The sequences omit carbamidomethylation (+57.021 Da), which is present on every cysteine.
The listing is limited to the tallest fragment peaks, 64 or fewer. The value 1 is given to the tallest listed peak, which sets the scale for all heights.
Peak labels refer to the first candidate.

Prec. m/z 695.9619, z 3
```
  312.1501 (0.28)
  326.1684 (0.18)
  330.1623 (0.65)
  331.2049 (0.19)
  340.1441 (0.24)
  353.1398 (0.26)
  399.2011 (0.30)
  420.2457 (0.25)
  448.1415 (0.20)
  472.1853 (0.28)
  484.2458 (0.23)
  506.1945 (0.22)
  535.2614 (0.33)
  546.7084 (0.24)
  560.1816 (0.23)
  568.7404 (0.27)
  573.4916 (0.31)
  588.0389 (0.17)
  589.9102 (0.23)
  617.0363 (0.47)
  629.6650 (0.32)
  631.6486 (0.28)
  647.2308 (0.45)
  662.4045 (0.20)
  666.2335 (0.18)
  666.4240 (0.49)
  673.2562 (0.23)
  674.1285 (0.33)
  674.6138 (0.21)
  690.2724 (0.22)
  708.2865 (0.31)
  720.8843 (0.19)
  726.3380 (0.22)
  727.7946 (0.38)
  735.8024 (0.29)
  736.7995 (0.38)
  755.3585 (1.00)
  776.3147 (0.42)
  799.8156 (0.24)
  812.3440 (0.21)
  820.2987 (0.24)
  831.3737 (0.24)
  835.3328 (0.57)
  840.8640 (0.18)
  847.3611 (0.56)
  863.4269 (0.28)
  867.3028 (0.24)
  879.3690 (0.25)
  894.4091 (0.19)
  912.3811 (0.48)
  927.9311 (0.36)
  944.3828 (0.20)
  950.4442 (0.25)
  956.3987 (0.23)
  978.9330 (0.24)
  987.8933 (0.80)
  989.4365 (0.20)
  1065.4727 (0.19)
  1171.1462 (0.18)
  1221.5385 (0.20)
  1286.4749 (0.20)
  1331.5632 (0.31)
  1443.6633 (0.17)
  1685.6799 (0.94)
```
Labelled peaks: 755.3585: y7 | 1685.6799: y14 | 330.1623: b3 | 776.3147: b13 2+ | 312.1501: b3-H2O | 568.7404: y10 2+ | 420.2457: y4 | 799.8156: y13 2+ | 690.2724: precursor-NH3 3+
Best match: LSEASEWM[Oxidation]DEHGYDATTK 90%
Modifications: oxidation on M8; Elemental formula: C88H128N22O35S; Precursor mass error: +0.3 ppm; Backbone bonds with an ion: 7 of 17; Observed mass: 2084.864 Da

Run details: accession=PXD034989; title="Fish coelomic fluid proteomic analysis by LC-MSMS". Enzyme used for proteolysis: trypsin. For these measurements the instrument was timsTOF Pro.